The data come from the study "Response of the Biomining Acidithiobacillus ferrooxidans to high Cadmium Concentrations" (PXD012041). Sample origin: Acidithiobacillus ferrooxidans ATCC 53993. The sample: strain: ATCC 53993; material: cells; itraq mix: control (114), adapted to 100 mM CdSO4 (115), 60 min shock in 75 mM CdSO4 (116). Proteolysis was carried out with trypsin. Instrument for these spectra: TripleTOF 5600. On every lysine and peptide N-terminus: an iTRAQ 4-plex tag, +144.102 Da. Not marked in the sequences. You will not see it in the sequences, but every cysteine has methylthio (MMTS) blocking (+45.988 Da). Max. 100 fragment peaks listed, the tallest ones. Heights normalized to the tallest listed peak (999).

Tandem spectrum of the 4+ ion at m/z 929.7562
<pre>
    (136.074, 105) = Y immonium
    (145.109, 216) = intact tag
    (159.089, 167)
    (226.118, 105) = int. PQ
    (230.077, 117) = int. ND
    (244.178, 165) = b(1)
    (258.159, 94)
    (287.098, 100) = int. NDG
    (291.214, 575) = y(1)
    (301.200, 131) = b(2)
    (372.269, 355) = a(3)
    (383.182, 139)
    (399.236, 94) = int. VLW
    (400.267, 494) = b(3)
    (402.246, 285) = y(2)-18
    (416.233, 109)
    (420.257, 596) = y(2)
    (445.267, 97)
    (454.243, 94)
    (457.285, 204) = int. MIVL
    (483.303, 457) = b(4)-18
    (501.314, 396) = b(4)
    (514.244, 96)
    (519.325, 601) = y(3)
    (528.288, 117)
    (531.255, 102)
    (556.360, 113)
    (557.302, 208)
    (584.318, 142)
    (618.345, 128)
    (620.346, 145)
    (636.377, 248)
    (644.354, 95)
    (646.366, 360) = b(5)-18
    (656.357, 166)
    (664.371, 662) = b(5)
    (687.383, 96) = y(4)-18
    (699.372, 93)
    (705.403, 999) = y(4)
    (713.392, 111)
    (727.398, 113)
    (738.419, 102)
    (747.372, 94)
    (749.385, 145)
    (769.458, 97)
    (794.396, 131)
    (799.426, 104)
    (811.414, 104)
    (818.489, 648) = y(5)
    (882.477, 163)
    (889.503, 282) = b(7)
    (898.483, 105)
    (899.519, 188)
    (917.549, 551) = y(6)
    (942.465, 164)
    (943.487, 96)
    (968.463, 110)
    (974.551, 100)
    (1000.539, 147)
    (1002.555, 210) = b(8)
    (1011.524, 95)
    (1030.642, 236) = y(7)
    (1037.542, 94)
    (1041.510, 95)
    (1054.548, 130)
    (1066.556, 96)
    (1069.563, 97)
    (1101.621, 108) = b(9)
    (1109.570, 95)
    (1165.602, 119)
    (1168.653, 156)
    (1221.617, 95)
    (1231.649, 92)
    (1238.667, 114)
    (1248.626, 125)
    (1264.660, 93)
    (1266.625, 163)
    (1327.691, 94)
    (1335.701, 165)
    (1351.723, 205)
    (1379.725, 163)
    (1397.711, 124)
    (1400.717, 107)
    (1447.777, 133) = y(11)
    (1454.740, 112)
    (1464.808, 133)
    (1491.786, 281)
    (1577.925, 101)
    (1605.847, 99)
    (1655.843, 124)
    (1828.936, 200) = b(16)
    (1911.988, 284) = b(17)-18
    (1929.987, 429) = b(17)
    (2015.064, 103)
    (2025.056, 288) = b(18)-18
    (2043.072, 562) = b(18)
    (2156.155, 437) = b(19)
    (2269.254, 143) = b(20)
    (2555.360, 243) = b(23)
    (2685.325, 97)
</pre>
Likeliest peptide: VGVTYPQLVNDVDRGATLLLNDGMIVLWVEK
Confidence: confident
Close rivals: -
Modified residues: only the fixed ones
Chemical formula: C163[13C]6H275N41[15N]2O48S
Error: -8.2 ppm
Intensity explained: 60%
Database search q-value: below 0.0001